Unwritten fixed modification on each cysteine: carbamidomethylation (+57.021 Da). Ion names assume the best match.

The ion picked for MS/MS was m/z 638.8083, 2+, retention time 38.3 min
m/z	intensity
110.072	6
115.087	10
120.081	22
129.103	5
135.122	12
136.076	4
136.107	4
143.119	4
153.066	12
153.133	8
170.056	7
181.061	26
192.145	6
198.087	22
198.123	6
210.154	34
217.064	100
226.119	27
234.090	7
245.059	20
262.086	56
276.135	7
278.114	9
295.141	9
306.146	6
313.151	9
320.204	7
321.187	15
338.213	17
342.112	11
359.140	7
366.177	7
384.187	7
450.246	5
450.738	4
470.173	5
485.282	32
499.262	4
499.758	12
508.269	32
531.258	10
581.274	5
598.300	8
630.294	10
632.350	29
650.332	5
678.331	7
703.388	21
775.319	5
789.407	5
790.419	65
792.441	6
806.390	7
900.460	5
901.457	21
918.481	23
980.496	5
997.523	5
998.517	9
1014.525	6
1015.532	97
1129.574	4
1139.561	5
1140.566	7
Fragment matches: 153.133 is y1 +K(+6) | 210.154 is y2 +G | 338.213 is y3 +Q | 485.282 is y4 +F | 632.350 is y5 +F | 703.388 is y6 +A | 790.419 is y7 +S | 918.481 is y8 +Q | 1015.532 is y9 +P | 508.269 is y9 2+ | 1129.574 is y10 +N | 262.086 is b2 +M(ox)N | 359.140 is b3 +P | 135.122 is y1-H2O | 136.107 is y1-NH3 | 192.145 is y2-H2O | 320.204 is y3-H2O | 321.187 is y3-NH3 | 900.460 is y8-H2O | 901.457 is y8-NH3 | 450.738 is y8-H2O 2+ | 997.523 is y9-H2O | 499.262 is y9-H2O 2+ | 499.758 is y9-NH3 2+ | 198.087 is b2-CH4SO | 245.059 is b2-NH3 | 295.141 is b3-CH4SO | 342.112 is b3-NH3 | 470.173 is b4-NH3 | 234.090 is a2 | 630.294 is precursor-NH3 2+ | 198.123 is internal PQ-CO | 226.119 is internal PQ | 276.135 is internal FQ | 306.146 is internal SAF | 313.151 is internal PQS | 384.187 is internal PQSA | 531.258 is internal PQSAF | 120.081 is imm(F)
Peptide matches:
1) M(ox)NPQSAFFQGK(+6) (0.99)
Modified residues: oxidation on M1 and a heavy SILAC label on K11
Error: +0.6 ppm
From protein: Sterol carrier protein 2 (Scp2, P32020)
Position in protein: 512-522
Species: Mus musculus
Order not fixed by the main ion series: none

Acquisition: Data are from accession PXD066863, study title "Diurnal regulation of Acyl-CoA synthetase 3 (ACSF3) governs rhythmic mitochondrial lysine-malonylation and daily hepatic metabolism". The sample is from Mus musculus. Conditions of this sample: material: liver; genotype: Acsf3 knockdown (sh-Acsf3); time: 21 hour; extract: anti-malonyl-lysine antibody enrichment; spike-in: heavy SILAC liver reference mix. Digestion of the proteins employed trypsin. Instrument: Orbitrap Exploris 480, HCD.